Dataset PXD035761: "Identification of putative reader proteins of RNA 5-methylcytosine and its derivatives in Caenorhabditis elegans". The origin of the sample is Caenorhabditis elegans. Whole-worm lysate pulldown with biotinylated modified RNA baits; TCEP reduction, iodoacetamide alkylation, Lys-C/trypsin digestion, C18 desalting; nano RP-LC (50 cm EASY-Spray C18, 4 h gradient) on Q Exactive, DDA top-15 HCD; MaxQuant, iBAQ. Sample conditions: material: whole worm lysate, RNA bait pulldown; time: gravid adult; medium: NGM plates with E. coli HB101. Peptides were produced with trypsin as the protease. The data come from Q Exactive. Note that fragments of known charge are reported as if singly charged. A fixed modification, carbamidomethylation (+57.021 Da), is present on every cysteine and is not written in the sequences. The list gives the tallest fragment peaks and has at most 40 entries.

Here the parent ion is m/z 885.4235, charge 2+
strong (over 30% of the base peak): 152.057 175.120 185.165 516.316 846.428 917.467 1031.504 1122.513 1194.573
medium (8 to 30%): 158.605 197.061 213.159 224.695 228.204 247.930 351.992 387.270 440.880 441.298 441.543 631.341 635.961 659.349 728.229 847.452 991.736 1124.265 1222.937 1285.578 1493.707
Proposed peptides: {"IVDTM(+15.99)YNATNN(+0.98)ELVR": "very high"}
Formula: C74H120N20O28S; Explained intensity: 55%; Bond coverage: 9 of 14; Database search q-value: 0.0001; Protein match: Small ribosomal subunit protein eS8 (rps-8, P48156); Location: 78-92; Protein's organism: Caenorhabditis elegans; Measured neutral mass: 1768.832 Da
Assigned peaks:
175.120,y1
387.270,y3
516.316,y4
631.341,y5
846.428,y7
917.467,y8
1031.504,y9
1194.573,y10
213.159,b2
185.165,a2